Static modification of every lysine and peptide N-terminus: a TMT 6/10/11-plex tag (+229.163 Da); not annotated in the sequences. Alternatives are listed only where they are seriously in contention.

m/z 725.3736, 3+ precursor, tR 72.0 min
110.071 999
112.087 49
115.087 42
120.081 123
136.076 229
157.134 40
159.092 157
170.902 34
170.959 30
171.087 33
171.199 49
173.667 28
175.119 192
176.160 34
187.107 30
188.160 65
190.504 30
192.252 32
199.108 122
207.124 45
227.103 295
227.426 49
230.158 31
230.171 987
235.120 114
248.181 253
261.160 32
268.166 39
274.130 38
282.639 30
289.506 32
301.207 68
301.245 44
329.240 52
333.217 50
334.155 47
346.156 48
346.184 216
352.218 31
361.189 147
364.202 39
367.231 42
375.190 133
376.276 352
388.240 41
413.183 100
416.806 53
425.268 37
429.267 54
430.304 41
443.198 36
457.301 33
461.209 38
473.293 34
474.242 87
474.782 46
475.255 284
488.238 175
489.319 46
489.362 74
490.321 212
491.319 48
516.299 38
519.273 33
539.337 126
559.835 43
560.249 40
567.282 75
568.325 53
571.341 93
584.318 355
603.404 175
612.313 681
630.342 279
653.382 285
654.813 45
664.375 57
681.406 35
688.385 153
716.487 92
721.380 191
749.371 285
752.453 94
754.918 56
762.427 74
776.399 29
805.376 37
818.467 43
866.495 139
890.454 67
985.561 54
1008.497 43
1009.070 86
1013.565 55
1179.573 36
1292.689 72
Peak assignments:
| m/z | ion |
|---|---|
| 376.276 | y1 |
| 490.321 | y2 |
| 653.382 | y3 |
| 752.453 | y4 |
| 866.495 | y5 |
| 1013.565 | y6 |
| 475.255 | b2 |
| 612.313 | b3 |
| 749.371 | b4 |
| 375.190 | b4 2+ |
| 488.238 | b6 2+ |
| 654.813 | b8 2+ |
| 473.293 | y2-NH3 |
| 333.217 | a1 |
| 584.318 | a3 |
| 721.380 | a4 |
| 199.108 | PE-CO internal |
| 207.124 | HP-CO internal |
| 227.103 | PE internal |
| 235.120 | HP internal |
| 334.155 | WF internal |
| 361.189 | FNV internal |
| 413.183 | PEW internal |
| 560.249 | PEWF internal |
| 110.071 | imm H |
| 120.081 | imm F |
| 136.076 | imm Y |
| 159.092 | imm W |
| 230.171 | tag ion |
Candidate peptides:
#1 MNHHPEWFNVYNK - 0.99
Molecular formula: C95[13C]8H146N24[15N]2O24S; Theoretical neutral mass: 2173.0933 Da; Backbone bonds with an ion: 10 of 12; Source protein: Pterin-4-alpha-carbinolamine dehydratase 2 (PCBD2, Q9H0N5); Residues: 87-99; Protein's organism: Homo sapiens; Observed mass: 2173.099 Da

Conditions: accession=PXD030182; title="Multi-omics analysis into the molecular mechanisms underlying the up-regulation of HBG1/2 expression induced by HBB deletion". Taxon: Homo sapiens. Recorded for this sample: strain: HUDEP2; material: cells; mixed conditions: wild type and HBB knockout. The proteins underwent trypsin digestion. Instrument used: LTQ Orbitrap. Fragmentation used: HCD.